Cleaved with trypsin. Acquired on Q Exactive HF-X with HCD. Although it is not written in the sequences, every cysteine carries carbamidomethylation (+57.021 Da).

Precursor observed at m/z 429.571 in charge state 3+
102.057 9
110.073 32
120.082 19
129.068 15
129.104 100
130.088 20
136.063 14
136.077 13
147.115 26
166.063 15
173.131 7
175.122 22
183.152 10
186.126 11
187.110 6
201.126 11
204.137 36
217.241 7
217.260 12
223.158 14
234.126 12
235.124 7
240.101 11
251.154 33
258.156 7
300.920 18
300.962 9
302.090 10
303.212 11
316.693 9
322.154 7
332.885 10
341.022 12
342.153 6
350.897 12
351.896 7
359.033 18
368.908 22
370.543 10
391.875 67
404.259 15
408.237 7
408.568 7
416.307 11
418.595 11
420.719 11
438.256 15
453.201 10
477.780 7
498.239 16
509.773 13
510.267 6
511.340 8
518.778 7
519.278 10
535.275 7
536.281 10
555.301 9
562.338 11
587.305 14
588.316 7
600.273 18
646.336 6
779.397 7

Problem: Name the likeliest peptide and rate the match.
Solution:
1) LHEKDM[Oxidation]ITVGK: almost certain

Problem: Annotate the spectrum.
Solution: 147.115: y1, 204.137: y2, 404.259: y4, 518.778: y9(2+), 587.305: y10(2+), 391.875: y10(3+), 251.154: b2, 129.104: y1-18, 130.088: y1-17, 186.126: y2-18, 187.110: y2-17, 509.773: y9-18(2+), 510.267: y9-17(2+), 223.158: a2, 408.237: precursor-64(3+), 102.057: imm. E, 110.073: imm. H, 408.568: precursor-64(3+)+i